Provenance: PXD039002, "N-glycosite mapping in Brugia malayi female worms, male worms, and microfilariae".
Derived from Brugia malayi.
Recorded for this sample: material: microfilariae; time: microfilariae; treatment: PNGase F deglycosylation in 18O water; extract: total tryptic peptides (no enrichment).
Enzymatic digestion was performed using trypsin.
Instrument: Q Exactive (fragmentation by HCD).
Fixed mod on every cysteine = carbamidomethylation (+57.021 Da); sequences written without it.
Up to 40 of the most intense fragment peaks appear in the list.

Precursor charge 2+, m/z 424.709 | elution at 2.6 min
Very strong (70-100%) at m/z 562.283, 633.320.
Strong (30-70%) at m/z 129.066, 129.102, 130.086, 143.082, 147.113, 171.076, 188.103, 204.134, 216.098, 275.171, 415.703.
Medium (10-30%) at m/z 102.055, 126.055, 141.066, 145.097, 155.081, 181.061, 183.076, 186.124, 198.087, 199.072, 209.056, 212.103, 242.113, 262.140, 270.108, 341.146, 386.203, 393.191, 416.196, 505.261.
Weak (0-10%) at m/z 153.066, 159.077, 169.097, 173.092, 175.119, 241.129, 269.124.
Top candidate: NTAGTEAGK (prob. 99%)
PTMs: none
Elemental formula: C33H57N11O15
Calculated mass: 847.4036 Da
Matched intensity: 76%
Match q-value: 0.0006
Stretches of unproven order: N1-T2, T5-E6
Fragment annotation:
102.055	imm(E)
129.066	internal AG
129.102	y(1)-H2O
130.086	y(1)-NH3
141.066	internal GT-H2O
145.097	internal TA-CO
147.113	y(1)
155.081	internal TA-H2O
159.077	internal GT
173.092	internal TA
186.124	y(2)-H2O
188.103	a(2)
198.087	b(2)-H2O
199.072	b(2)-NH3
204.134	y(2)
216.098	b(2)
269.124	b(3)-H2O
270.108	b(3)-NH3
275.171	y(3)
386.203	y(4)-H2O
415.703	precursor-H2O²⁺
416.196	precursor-NH3²⁺
505.261	y(5)
562.283	y(6)
633.320	y(7)